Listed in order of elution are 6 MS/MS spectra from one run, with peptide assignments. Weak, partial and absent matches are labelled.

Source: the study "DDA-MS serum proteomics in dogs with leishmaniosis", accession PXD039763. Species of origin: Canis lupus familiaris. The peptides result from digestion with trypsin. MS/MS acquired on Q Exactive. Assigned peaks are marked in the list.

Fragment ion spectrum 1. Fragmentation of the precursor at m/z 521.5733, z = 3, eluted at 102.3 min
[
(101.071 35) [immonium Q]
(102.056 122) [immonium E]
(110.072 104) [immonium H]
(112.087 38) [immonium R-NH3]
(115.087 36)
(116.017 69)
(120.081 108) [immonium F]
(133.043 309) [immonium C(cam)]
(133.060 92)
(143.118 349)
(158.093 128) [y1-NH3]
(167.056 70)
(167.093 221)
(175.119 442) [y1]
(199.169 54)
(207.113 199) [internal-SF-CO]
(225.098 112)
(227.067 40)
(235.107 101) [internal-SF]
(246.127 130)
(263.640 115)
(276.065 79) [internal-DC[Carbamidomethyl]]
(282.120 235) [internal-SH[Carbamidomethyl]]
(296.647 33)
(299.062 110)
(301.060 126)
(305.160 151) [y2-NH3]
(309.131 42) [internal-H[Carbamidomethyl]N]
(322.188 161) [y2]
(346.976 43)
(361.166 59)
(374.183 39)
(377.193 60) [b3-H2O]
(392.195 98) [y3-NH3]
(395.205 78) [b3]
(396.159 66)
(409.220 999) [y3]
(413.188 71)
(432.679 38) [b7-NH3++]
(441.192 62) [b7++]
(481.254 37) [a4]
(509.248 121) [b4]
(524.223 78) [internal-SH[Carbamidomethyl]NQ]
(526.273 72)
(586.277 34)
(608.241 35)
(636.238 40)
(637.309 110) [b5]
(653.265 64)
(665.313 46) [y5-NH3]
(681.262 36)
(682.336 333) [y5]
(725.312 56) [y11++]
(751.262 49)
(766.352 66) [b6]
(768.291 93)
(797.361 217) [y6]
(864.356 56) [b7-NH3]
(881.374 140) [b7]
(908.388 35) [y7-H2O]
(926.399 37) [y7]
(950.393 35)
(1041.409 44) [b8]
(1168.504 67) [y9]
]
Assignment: ISH[Carbamidomethyl]NQEDC[Carbamidomethyl]ISFR
How sure: low
Alternatives: [Carbamidomethyl]-ISHNQEDC[Carbamidomethyl]ISFR [very low]
The site of the modification is ambiguous.

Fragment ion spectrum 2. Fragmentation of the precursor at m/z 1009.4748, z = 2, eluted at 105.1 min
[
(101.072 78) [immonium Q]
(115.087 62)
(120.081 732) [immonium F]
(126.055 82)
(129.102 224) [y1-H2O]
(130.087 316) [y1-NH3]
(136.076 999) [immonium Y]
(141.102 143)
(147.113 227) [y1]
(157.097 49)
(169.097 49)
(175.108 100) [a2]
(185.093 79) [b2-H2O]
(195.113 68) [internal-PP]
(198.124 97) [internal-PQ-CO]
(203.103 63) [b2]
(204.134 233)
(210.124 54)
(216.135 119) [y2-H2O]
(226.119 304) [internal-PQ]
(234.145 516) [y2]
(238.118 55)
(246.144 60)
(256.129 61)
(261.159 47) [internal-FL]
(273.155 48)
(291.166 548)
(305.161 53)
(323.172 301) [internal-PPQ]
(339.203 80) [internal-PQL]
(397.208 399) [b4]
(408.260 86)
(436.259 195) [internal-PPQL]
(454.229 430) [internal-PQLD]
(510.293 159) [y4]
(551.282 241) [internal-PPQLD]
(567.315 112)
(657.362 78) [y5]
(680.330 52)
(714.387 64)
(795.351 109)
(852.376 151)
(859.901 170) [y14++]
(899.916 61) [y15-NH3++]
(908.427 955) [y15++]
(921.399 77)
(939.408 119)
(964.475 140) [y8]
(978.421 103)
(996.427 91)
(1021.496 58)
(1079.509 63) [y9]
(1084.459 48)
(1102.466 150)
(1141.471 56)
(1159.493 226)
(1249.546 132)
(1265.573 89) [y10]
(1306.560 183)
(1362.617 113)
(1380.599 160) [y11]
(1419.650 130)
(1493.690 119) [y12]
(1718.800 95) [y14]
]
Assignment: TTPPQLDE[Carbamidomethyl]DGSYFLYSK
How sure: medium
Alternatives: nothing close

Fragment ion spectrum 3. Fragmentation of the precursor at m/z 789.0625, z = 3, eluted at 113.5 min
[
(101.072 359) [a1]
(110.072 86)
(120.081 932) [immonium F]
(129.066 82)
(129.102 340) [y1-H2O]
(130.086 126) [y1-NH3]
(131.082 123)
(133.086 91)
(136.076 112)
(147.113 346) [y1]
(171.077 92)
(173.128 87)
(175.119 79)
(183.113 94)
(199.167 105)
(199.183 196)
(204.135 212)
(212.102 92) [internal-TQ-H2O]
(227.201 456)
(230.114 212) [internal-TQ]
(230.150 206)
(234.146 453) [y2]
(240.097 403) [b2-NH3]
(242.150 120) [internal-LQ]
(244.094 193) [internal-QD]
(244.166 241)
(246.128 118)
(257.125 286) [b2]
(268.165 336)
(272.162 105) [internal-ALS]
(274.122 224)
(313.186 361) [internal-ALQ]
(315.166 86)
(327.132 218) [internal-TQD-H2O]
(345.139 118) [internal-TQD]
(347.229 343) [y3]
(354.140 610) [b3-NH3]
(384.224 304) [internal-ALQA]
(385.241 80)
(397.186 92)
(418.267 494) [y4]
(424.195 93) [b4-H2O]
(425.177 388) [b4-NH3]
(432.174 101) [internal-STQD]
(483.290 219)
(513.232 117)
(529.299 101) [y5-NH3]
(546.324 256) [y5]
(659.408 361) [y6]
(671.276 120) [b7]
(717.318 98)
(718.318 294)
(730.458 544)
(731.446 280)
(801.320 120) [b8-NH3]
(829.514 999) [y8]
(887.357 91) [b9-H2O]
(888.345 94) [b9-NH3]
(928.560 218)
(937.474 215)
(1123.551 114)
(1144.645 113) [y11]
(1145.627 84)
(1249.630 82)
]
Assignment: QQNAN[Deamidated]GGFSSTQDTVVALQALSK
How sure: fairly high
Alternatives: nothing close
Chemical formula: C99H161N29O38
Backbone bonds with an ion: 10 of 22

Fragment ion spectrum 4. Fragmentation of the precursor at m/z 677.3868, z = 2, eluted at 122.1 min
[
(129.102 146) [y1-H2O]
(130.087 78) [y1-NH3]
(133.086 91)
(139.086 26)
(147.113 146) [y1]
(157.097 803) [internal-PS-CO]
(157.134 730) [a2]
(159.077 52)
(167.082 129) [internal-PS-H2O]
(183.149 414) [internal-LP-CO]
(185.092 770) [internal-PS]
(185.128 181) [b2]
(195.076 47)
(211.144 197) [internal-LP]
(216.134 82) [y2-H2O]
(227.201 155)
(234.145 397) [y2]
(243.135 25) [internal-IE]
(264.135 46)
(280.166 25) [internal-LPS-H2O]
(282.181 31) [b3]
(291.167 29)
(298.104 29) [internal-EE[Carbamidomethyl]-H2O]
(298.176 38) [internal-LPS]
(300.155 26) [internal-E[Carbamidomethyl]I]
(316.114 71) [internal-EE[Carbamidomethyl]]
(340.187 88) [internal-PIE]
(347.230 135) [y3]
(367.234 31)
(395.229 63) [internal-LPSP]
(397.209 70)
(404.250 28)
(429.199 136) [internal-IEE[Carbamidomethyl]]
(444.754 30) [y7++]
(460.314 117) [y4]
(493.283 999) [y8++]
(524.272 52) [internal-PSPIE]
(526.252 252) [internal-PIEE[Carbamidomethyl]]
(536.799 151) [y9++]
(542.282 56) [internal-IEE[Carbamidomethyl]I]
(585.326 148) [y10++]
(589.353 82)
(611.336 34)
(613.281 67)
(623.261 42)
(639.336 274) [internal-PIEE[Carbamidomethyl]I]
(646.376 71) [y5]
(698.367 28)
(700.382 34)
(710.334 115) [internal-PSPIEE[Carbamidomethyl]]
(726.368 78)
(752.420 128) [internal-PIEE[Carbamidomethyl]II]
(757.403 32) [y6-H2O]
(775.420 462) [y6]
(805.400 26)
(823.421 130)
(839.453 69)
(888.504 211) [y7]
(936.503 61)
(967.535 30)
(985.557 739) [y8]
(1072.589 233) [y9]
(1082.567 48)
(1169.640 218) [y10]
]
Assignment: ALPSPIEE[Carbamidomethyl]IISK
How sure: low
Alternatives: ALPSPIE[Carbamidomethyl]EIISK [very low]
The site of the modification is ambiguous.

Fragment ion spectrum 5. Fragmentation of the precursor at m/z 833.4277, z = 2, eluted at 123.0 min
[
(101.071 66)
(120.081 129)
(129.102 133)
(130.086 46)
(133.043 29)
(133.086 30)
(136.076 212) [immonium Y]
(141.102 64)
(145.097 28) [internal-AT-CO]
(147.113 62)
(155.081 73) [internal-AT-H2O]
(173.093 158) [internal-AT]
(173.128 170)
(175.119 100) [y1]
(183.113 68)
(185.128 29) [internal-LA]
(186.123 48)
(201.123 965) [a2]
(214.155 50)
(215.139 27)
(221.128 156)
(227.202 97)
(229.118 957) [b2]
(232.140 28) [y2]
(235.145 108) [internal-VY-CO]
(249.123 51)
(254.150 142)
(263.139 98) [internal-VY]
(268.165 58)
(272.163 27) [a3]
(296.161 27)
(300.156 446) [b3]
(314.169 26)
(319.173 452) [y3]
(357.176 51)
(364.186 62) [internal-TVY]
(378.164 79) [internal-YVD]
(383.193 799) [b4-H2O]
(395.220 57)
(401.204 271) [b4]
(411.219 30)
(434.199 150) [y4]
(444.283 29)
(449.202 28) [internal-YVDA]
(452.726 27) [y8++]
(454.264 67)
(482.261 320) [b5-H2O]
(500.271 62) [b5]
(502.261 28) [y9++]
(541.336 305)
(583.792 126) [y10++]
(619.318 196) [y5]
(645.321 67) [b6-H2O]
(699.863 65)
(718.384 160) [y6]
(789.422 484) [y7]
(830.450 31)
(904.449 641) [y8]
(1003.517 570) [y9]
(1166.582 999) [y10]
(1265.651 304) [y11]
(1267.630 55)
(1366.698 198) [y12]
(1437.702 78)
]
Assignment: DLATVYVDAVK[Carbamidomethyl]DSGR
How sure: fairly high
Alternatives: DLATVYVDAVKD[Carbamidomethyl]SGR [very low]
The site of the modification is ambiguous.
Chemical formula: C71H116N20O26
Backbone bonds with an ion: 13 of 14

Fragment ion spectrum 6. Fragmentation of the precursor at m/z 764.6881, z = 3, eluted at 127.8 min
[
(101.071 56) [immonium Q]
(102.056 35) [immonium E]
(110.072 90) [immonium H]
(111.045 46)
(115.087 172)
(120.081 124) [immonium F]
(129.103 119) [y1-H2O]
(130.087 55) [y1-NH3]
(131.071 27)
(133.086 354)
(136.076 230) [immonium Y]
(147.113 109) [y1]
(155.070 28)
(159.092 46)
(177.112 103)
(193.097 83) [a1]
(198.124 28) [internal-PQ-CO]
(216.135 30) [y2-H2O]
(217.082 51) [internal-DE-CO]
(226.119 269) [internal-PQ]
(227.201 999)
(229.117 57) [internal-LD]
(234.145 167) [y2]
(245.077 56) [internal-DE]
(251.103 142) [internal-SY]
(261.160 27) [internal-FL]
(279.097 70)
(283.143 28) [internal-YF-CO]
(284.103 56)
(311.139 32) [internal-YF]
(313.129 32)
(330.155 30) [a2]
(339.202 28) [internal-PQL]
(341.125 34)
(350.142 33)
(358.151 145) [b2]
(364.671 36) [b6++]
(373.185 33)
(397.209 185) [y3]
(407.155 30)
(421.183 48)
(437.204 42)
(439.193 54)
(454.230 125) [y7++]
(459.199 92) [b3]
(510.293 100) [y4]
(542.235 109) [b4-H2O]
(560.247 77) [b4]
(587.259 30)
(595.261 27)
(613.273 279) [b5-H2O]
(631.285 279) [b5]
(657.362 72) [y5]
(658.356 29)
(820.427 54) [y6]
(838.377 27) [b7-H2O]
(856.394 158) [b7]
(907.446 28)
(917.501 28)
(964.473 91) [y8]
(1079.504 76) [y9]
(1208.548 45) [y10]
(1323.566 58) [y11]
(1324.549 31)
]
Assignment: [Carbamidomethyl]-YHTTAPQLDEDGSYFLYSK
How sure: low
Alternatives: YH[Carbamidomethyl]TTAPQLDEDGSYFLYSK [very low]
The site of the modification is ambiguous.